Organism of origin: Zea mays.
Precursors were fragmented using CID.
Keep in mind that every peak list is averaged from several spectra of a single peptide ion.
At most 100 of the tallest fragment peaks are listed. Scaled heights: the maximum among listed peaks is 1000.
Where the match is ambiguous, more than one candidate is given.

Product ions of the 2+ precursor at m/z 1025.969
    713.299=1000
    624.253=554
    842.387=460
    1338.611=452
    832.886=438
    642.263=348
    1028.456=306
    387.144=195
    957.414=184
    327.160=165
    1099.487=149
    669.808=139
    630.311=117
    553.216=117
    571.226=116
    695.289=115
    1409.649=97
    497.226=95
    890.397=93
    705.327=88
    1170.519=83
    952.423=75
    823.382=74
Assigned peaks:
- y6, 630.311
- y8, 842.387
- y9, 957.414
- y10, 1028.456
- y11, 1099.487
- y12, 1170.519
- y14, 1338.611
- y14^2, 669.808
- y15, 1409.649
- y15^2, 705.327
- y18^2, 832.886
- y19^2, 890.397
- b4, 387.144
- b6, 571.226
- b7, 642.263
- b8, 713.299
- b11, 952.423
- b6-H2O, 553.216
- b7-H2O, 624.253
- b8-H2O, 695.289
- internal-PSAA, 327.160
- internal-PAAAAD, 497.226
Candidates, best first:
  [+42.0106]-SAADPSAAPAAAADPDGPDSVR - firm, 99%
Mods: acetylation on the N-terminus; Share of listed intensity explained: 99%; Cleavages seen: 11 of 21; Order taken from the database: S1-A3, P5-S6, P9-A10, P15-D16, G17-R22